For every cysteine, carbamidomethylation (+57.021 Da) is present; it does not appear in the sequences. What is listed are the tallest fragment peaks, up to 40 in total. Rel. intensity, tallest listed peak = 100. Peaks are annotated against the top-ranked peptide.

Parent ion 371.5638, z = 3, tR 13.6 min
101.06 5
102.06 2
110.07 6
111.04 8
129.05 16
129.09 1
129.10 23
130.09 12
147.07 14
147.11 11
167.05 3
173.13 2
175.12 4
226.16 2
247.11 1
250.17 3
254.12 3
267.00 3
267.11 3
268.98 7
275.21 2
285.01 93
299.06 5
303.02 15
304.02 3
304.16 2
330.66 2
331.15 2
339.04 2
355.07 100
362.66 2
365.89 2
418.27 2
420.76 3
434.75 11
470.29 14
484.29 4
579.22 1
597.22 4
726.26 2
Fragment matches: y1 +K 147.11, y4 +ATV 418.27, b2^2+ +KK 129.10, y1-NH3 130.09, y9-NH3^2+ 484.29, prec-NH3^3+ 365.89, imm(H) 110.07
Sequence: KKTHSLATVK
ID confidence: 90%
Matched intensity: 15% | Cleavages seen: 3 of 9 | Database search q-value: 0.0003 | Stretches of unproven order: T3-L6, A7-V9

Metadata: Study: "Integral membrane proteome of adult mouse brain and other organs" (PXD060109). Taxon: Mus musculus. Sample details: genotype: wild type; material: intestine; extract: integral membrane fraction (carbonate-extracted); time: adult. The peptides come from proteins digested with trypsin.